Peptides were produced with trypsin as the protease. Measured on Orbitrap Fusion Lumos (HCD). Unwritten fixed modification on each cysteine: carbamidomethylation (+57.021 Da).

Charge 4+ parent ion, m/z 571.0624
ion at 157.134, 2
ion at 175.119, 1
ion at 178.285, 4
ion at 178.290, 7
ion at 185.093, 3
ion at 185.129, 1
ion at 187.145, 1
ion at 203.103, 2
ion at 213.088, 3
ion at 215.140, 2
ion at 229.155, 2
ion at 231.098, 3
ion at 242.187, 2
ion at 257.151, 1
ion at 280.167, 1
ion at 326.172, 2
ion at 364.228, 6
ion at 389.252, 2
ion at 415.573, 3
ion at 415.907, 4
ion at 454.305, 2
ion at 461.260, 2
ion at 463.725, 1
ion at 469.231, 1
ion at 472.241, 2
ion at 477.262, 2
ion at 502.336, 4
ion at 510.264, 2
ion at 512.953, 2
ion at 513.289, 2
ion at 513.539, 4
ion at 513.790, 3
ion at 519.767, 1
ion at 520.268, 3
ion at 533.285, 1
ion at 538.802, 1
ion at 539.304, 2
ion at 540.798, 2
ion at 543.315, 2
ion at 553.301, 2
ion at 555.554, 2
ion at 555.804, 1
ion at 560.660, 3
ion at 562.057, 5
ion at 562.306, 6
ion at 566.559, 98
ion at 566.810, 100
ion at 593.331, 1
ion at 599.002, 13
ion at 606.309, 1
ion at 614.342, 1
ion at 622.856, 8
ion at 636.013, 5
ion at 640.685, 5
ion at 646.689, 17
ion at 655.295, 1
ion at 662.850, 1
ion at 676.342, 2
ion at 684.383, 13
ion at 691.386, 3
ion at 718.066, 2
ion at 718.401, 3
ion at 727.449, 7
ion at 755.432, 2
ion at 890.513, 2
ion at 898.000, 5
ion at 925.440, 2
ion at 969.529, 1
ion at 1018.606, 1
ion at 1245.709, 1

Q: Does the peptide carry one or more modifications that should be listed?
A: Yes, it has methylation on E4.

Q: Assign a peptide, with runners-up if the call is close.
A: ETLE[Methyl]DAVKHPEKYPQLTIR (0.90)

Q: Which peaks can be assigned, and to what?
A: 175.12 is y1 | 389.25 is y3 | 502.34 is y4 | 727.45 is y6 | 364.23 is y6++ | 890.51 is y7 | 1018.61 is y8 | 622.86 is y10++ | 415.57 is y10+++ | 691.39 is y11++ | 461.26 is y11+++ | 755.43 is y12++ | 560.66 is y14+++ | 898.00 is y15++ | 599.00 is y15+++ | 969.53 is y16++ | 646.69 is y16+++ | 684.38 is y17+++ | 513.54 is y17++++ | 718.07 is y18+++ | 538.80 is y18++++ | 231.10 is b2 | 614.34 is y10-NH3++ | 213.09 is b2-H2O | 326.17 is b3-H2O | 469.23 is b4-H2O | 655.30 is b6-H2O | 510.26 is b9-H2O++ | 203.10 is a2 | 566.56 is precursor-H2O++++ | 566.81 is precursor-NH3++++ | 187.15 is internal TL-CO | 215.14 is internal TL | 229.16 is internal LE[Methyl]-CO | 257.15 is internal LE[Methyl] | 415.91 is y10+++ isotope | 513.79 is y17++++ isotope | 718.40 is y18+++ isotope